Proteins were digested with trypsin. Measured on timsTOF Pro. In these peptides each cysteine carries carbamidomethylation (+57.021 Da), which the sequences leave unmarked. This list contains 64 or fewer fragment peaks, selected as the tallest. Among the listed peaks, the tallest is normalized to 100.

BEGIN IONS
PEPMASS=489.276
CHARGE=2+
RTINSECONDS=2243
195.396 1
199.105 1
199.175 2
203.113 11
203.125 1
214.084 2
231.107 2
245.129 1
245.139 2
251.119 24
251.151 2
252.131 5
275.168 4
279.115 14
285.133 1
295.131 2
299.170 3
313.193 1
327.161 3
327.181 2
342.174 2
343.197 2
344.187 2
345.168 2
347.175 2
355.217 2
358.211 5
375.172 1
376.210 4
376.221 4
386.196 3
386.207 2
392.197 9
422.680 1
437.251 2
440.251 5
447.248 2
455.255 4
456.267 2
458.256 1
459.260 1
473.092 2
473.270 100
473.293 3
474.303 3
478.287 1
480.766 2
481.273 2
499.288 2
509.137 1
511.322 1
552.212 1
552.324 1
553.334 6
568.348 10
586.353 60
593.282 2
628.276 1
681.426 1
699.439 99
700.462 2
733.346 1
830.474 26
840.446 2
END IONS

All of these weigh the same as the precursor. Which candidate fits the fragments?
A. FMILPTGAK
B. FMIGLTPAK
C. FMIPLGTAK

Candidate A, FMILPTGAK. A count of matched b and y ions gives 8 for A, 5 for B and 6 for C.

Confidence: 99%
Interpreted peaks:
  275.168 y3
  376.221 y4
  473.270 y5
  586.353 y6
  699.439 y7
  830.474 y8
  279.115 b2
  392.197 b3
  358.211 y4-H2O
  455.255 y5-H2O
  568.348 y6-H2O
  681.426 y7-H2O
  251.119 a2
  480.766 parent-NH3++
  199.105 internal-PT
  245.129 internal-MI